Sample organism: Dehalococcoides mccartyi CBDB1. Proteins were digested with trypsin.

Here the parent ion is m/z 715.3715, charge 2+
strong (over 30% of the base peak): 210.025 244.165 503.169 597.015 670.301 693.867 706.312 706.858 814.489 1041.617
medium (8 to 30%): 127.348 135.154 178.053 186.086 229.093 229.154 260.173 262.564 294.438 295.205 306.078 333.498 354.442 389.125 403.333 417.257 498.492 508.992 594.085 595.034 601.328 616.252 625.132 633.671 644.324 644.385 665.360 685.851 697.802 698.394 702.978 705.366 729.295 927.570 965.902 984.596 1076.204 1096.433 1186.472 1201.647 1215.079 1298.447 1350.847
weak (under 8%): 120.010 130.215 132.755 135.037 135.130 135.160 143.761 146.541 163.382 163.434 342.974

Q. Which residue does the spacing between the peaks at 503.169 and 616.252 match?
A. The gap comes to 113.083. The residue that fits is leucine or isoleucine (L/I), residue mass 113.084.

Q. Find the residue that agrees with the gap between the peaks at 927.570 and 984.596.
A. The interval measures 57.026 and matches glycine (G), residue mass 57.021.

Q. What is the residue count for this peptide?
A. Peptide length = 13 residues.

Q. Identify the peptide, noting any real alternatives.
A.
* (carb)-GQC(cam)GGLVANINRK - very likely

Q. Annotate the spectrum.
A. 229.093 b2, 389.125 b3, 417.257 y3, 503.169 b5, 601.328 y11++, 616.252 b6, 644.385 y5, 665.360 y12++, 698.394 y6-NH3, 706.858 prec-NH3++, 814.489 y7, 927.570 y8, 984.596 y9, 1041.617 y10, 1201.647 y11

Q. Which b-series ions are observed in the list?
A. b2, b3, b5 and b6.

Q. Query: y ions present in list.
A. y3, y5, y7, y8, y9, y10, y11 and y12.

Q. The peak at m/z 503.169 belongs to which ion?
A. Peak m/z 503.169 -> b5: the first 5 residues (GQCGG), charge 1+.